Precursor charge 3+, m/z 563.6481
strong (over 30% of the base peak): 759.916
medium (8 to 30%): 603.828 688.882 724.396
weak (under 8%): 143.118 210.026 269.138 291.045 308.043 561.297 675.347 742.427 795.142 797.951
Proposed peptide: unknown
Neutral mass: 1687.922 Da

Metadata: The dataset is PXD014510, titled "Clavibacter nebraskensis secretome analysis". Biological source: Clavibacter nebraskensis NCPPB 2581. Conditions of this sample: material: bacterial secretome; strain: DOAB232 (weakly aggressive); medium: tomato xylem sap (non-host). Digestion was done with trypsin. The instrument was Q Exactive.